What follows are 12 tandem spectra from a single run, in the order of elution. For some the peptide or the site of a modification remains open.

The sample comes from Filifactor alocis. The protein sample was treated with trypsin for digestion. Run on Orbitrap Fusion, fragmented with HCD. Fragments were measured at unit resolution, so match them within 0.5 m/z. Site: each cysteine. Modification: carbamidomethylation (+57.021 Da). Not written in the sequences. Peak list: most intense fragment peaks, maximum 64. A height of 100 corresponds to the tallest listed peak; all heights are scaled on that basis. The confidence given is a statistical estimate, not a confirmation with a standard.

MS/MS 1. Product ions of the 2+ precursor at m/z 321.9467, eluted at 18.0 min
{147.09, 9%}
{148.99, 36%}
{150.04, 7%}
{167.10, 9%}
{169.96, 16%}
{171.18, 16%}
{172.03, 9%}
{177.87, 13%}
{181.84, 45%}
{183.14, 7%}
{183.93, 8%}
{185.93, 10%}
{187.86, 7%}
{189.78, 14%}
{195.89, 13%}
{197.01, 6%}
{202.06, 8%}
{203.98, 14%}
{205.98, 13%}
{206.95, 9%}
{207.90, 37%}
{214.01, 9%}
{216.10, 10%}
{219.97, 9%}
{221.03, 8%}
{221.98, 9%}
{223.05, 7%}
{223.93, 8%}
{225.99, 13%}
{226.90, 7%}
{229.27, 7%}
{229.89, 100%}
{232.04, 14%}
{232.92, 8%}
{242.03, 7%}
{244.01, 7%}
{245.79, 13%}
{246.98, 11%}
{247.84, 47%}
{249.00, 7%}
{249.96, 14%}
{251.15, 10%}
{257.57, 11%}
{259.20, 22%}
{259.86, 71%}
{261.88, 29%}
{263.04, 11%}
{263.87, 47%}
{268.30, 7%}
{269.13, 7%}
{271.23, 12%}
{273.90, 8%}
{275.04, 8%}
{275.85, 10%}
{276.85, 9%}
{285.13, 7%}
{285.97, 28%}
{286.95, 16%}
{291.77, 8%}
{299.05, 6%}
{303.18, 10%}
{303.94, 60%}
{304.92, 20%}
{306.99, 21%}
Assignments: nothing assigned
Proposed sequence: not identified

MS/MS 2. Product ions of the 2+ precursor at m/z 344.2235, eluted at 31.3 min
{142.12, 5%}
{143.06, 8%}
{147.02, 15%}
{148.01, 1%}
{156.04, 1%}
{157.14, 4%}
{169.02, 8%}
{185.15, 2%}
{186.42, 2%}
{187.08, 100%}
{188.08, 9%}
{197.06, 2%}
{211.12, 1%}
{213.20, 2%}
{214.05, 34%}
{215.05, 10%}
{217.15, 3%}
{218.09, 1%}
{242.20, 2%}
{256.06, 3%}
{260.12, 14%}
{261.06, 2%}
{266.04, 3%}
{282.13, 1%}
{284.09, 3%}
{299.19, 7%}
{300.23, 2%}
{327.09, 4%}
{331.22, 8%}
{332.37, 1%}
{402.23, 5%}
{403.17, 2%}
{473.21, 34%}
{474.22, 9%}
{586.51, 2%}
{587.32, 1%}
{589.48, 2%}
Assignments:
| m/z | ion |
|---|---|
| 147.02 | y1 +K |
| 260.12 | y2 +L |
| 331.22 | y3 +A |
| 402.23 | y4 +A |
| 473.21 | y5 +A |
| 215.05 | b2 +TI |
| 242.20 | y2-H2O |
| 187.08 | a2 |
| 403.17 | y4 M+1 |
| 474.22 | y5 M+1 |
Proposed sequence: TIAAALK, probability 95%
Calculated mass: 686.4327 Da
Species: Filifactor alocis

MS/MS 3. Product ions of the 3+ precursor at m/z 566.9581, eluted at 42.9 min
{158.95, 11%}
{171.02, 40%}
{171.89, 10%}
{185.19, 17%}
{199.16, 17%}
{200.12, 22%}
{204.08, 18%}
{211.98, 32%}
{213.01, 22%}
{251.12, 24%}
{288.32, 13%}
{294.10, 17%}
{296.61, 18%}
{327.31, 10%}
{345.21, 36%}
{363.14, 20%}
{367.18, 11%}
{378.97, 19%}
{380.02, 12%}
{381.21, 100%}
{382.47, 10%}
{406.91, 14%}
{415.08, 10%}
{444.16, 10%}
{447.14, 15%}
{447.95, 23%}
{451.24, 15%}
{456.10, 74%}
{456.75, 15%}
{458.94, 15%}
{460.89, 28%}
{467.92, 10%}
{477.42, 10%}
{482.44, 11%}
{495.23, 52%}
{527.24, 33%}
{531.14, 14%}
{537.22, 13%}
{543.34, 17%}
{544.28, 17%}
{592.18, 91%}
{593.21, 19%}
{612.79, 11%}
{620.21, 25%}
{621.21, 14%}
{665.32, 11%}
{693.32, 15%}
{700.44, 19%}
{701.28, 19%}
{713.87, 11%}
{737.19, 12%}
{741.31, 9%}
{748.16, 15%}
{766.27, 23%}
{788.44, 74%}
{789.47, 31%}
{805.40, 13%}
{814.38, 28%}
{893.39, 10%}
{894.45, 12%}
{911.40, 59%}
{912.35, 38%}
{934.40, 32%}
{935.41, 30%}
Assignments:
| m/z | ion |
|---|---|
| 381.21 | y3 +PHK |
| 537.22 | y5 +GV |
| 700.44 | y6 +Y |
| 814.38 | y7 +N |
| 911.40 | y8 +P |
| 456.10 | y8^2+ |
| 251.12 | b2 +LH |
| 495.23 | b4 +ED |
| 592.18 | b5 +P |
| 296.61 | b5^2+ |
| 345.21 | b6^2+ +P |
| 788.44 | b7 +V |
| 894.45 | y8-NH3 |
| 363.14 | y3-H2O or b3-NH3 |
| 593.21 | b5 M+1 |
| 789.47 | b7 M+1 |
| 912.35 | y8 M+1 |
Proposed sequence: LHEDPPVPNYGVPHK, probability 99%
Calculated mass: 1697.8526 Da
Species: Filifactor alocis

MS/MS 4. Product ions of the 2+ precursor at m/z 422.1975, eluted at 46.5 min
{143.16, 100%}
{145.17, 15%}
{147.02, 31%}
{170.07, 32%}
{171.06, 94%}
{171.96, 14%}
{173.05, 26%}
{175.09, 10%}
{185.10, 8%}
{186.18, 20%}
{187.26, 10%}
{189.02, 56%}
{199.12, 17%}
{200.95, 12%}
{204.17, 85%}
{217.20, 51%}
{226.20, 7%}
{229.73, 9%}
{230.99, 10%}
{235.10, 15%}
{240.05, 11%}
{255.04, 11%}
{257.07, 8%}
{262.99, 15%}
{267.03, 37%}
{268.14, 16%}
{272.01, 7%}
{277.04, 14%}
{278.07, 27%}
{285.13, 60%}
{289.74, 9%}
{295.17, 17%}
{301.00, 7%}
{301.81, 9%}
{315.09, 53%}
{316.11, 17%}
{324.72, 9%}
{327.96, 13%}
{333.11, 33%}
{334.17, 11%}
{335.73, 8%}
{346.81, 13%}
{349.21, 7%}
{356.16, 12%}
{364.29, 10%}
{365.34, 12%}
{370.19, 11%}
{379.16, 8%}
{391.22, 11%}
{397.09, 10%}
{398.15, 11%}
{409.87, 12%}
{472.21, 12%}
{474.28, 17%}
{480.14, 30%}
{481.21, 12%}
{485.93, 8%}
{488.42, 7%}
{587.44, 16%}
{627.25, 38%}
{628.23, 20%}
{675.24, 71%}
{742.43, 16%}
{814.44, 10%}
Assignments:
| m/z | ion |
|---|---|
| 147.02 | y1 +K |
| 204.17 | y2 +G |
| 333.11 | y3 +E |
| 480.14 | y4 +F |
| 627.25 | y5 +F |
| 742.43 | y6 +D |
| 217.20 | b2 +TD |
| 199.12 | b2-H2O |
| 189.02 | a2 |
| 481.21 | y4 M+1 |
| 628.23 | y5 M+1 |
Proposed sequence: TDFFEGK, probability 95%
Calculated mass: 842.3810 Da
Species: Filifactor alocis

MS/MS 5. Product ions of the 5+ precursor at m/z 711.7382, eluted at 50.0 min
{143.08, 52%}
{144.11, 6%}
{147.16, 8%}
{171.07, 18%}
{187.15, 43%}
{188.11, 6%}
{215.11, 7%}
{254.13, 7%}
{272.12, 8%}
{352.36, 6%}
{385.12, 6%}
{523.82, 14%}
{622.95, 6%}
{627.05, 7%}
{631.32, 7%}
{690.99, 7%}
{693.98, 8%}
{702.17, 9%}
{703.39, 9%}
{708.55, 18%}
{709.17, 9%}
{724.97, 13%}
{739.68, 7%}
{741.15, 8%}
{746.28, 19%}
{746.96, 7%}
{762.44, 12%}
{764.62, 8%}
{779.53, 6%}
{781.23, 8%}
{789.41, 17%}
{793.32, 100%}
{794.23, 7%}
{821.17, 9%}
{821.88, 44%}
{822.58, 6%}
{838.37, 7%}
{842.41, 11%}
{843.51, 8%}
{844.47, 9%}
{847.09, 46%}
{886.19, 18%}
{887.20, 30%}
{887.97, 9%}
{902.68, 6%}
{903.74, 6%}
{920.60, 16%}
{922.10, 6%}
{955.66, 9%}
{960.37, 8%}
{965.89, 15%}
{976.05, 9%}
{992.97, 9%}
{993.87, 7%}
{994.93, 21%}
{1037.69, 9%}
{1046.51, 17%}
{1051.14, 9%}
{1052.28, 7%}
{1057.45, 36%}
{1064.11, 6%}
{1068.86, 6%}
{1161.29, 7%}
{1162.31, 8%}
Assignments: nothing assigned
Proposed sequence: not identified

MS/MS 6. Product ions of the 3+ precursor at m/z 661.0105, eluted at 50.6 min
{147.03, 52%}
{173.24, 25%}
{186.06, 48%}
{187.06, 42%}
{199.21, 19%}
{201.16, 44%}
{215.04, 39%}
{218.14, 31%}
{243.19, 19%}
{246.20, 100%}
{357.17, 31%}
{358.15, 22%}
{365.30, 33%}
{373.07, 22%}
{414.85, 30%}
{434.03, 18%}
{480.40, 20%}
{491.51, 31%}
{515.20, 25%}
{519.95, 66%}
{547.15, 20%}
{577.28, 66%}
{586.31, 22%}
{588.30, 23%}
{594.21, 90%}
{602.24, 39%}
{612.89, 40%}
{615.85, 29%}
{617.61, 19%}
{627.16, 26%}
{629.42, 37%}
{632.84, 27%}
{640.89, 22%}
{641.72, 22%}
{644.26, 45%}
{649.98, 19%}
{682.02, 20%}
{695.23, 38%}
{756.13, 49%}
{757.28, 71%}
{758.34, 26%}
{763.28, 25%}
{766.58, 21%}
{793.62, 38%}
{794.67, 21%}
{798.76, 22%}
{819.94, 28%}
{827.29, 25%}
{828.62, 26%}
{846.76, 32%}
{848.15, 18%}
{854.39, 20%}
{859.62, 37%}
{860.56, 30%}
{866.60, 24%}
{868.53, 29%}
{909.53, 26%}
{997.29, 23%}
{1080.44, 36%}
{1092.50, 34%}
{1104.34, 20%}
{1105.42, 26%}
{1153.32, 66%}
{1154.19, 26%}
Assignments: nothing assigned
Proposed sequence: unassigned

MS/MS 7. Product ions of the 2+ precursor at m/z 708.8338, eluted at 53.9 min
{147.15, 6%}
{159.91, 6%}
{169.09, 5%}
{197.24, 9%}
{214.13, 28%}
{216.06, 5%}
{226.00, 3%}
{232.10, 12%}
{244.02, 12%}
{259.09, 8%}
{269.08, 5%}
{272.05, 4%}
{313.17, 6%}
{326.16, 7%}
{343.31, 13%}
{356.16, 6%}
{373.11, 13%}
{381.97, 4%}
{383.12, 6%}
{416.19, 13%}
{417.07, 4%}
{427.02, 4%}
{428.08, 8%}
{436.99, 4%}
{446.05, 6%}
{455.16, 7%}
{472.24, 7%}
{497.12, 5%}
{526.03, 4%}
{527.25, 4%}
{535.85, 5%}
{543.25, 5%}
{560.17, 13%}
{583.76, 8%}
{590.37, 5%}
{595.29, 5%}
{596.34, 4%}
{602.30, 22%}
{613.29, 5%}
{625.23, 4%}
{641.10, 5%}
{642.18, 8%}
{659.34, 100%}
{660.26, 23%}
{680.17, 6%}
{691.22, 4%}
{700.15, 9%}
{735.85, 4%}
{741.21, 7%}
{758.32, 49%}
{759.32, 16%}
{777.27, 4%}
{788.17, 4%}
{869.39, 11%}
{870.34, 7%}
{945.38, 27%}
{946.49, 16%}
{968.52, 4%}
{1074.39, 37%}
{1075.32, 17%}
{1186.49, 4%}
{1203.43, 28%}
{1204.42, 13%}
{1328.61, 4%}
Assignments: nothing assigned
Proposed sequence: no peptide assigned

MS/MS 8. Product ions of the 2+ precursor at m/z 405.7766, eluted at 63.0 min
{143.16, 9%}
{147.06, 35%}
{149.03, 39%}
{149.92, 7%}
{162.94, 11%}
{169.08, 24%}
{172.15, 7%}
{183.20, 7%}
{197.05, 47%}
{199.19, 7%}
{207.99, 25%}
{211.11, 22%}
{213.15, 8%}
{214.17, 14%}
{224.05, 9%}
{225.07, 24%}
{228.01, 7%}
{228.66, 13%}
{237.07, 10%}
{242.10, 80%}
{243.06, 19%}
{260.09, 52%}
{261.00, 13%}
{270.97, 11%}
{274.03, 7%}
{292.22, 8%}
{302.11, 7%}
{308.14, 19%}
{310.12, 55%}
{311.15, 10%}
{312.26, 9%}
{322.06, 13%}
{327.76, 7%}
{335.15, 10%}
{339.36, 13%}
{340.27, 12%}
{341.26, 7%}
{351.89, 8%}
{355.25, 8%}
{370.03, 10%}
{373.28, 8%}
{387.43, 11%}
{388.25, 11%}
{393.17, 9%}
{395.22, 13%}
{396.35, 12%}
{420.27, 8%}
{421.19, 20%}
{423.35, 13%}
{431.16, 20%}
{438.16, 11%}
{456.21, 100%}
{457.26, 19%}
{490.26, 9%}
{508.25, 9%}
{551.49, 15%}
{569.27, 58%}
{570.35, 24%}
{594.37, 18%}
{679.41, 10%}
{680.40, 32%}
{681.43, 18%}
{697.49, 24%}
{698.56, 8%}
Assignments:
| m/z | ion |
|---|---|
| 147.06 | y1 +K |
| 260.09 | y2 +I |
| 456.21 | y4 +PV |
| 228.66 | y4^2+ |
| 569.27 | y5 +L |
| 697.49 | y6 +Q |
| 242.10 | b2 +LQ |
| 355.25 | b3 +L |
| 224.05 | b2-H2O |
| 225.07 | b2-NH3 |
| 214.17 | a2 |
| 457.26 | y4 M+1 |
| 570.35 | y5 M+1 |
| 698.56 | y6 M+1 |
Proposed sequence: LQLPVIK, probability 70%

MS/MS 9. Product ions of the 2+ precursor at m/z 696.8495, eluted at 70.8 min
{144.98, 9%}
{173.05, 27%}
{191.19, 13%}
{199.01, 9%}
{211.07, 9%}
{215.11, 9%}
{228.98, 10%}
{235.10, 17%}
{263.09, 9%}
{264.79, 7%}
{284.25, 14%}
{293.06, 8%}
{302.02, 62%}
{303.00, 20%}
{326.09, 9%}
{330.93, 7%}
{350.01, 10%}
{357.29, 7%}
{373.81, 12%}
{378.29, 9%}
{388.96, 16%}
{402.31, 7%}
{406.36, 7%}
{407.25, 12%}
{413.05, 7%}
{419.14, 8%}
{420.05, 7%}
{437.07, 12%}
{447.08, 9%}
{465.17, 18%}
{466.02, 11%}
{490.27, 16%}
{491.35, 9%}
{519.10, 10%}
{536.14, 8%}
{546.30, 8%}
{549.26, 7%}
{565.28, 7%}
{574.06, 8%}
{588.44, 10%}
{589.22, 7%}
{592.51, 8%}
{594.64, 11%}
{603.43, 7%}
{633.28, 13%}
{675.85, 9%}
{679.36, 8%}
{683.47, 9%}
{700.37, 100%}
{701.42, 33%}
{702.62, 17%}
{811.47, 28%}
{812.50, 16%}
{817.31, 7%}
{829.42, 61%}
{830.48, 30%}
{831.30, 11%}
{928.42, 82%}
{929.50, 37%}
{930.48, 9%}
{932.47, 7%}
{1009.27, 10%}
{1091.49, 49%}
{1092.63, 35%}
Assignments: nothing assigned
Proposed sequence: unidentified

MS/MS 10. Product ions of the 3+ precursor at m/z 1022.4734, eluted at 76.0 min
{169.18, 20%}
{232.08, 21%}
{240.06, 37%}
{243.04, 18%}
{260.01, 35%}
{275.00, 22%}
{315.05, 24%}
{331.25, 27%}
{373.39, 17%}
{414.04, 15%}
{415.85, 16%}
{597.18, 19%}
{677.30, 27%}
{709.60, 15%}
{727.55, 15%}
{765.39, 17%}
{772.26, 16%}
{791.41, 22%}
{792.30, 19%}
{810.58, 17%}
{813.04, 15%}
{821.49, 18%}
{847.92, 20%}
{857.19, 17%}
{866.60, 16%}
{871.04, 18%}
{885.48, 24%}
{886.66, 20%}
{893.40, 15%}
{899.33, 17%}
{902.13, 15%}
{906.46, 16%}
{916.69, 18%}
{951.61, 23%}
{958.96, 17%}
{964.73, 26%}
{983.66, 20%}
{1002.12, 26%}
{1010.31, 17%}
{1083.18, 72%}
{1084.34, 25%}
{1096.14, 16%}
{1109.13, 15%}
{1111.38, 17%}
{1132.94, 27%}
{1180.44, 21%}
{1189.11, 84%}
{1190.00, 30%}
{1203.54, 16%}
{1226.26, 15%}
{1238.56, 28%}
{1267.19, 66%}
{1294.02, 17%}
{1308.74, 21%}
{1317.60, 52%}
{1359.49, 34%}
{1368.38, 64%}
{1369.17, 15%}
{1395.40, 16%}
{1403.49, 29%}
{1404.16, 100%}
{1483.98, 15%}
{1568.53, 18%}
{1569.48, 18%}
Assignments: nothing assigned
Proposed sequence: not identified

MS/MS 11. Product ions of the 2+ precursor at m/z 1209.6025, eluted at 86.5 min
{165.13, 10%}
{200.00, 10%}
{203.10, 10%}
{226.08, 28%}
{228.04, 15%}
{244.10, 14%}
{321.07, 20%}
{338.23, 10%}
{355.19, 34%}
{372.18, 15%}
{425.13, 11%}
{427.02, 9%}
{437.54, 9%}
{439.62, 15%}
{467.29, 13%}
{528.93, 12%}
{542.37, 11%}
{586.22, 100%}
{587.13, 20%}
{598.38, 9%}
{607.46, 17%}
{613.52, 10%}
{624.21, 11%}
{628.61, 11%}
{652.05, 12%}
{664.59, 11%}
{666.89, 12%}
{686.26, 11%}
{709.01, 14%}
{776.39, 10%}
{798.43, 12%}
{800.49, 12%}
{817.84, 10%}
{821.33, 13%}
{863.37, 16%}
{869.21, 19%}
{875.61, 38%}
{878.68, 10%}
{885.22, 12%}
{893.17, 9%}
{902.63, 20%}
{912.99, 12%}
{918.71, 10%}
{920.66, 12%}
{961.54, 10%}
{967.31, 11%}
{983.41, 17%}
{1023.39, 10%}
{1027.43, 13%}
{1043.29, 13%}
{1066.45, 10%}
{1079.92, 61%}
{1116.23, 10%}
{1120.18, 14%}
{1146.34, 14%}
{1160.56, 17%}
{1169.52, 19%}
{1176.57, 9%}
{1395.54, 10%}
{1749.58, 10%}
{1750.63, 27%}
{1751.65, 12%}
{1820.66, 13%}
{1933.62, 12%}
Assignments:
| m/z | ion |
|---|---|
| 586.22 | y5 |
| 798.43 | y7 +IV |
| 961.54 | y8 +Y |
| 1395.54 | y12 |
| 1749.58 | y15 +PQE |
| 875.61 | y15^2+ |
| 1820.66 | y16 +A |
| 372.18 | b3 +EQN |
| 598.38 | b5 +IL |
| 1023.39 | b9 |
| 355.19 | b3-NH3 |
| 467.29 | b4-H2O |
| 587.13 | y5 M+1 |
Proposed sequence: EQNILAPQEGYVDYIVPEGQR, probability 90%
Calculated mass: 2417.1863 Da
Species: Filifactor alocis

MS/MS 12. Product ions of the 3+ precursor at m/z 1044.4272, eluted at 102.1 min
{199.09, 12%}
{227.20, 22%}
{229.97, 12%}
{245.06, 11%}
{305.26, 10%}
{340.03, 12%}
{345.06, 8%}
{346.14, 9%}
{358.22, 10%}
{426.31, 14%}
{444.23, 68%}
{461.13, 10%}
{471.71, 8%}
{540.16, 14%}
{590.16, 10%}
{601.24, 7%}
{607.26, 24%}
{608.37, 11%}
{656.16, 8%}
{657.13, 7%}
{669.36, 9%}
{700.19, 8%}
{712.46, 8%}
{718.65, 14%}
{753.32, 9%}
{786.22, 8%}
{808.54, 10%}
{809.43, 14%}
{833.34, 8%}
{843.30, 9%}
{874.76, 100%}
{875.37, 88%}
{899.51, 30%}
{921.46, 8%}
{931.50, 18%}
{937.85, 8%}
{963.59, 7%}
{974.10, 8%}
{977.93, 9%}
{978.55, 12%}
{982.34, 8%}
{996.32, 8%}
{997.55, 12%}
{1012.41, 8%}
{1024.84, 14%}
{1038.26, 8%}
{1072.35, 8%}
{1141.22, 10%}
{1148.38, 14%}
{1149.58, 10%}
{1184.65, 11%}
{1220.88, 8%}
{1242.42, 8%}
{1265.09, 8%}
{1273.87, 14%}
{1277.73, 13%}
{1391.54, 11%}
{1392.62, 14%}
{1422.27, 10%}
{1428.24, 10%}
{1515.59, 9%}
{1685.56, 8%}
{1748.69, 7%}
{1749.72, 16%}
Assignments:
| m/z | ion |
|---|---|
| 444.23 | y4 |
| 607.26 | y5 +Y |
| 1012.41 | y8 +EM(ox)E |
| 1141.22 | y9 +E |
| 1242.42 | y10 +T |
| 229.97 | b2 +DN |
| 345.06 | b3 +D |
| 974.10 | b9 |
| 700.19 | b12^2+ +FM(ox)M |
| 996.32 | b17^2+ |
| 426.31 | y4-H2O |
| 590.16 | y5-NH3 |
| 843.30 | b8-H2O |
| 833.34 | a8 |
| 608.37 | y5 M+1 |
Proposed sequence: DNDADGCLLFM(ox)MNFNDTEEM(ox)EYPSLK, probability 45% / DNDADGCLLFMM(ox)NFNDTEEM(ox)EYPSLK, probability 40%
The fragments leave the site open.
Species: Filifactor alocis